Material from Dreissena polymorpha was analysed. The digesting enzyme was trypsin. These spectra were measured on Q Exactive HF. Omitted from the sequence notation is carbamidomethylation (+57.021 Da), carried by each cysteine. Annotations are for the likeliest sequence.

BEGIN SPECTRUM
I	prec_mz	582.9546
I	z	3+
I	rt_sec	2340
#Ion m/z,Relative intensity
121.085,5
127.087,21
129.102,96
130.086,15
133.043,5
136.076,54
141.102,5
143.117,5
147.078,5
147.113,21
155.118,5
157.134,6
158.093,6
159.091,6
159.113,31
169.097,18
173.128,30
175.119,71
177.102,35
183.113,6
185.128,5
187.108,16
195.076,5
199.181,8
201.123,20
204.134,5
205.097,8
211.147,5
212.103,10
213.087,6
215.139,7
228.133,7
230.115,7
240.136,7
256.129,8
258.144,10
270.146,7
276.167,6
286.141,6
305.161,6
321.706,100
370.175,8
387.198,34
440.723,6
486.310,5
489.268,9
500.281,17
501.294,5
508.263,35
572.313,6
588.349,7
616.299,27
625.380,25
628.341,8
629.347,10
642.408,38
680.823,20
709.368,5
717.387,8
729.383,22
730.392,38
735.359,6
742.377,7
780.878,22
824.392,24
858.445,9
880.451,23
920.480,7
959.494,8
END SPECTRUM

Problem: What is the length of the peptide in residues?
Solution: Residue count: 15.

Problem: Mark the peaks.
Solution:
| m/z | ion |
|---|---|
| 175.119 | y1 +R |
| 276.167 | y2 +T |
| 642.408 | y5 +PIR |
| 321.706 | y5++ |
| 508.263 | y8++ +EED |
| 616.299 | y10++ +TD |
| 680.823 | y11++ +E |
| 780.878 | y13++ +SL |
| 824.392 | y14++ +S |
| 187.108 | b2 +VS |
| 158.093 | y1-NH3 |
| 625.380 | y5-NH3 |
| 169.097 | b2-H2O |
| 256.129 | b3-H2O |
| 159.113 | a2 |

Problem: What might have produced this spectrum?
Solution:
1) VSSLETDEEDPIRTR [almost certain, 99%]

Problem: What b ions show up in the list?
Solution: b2.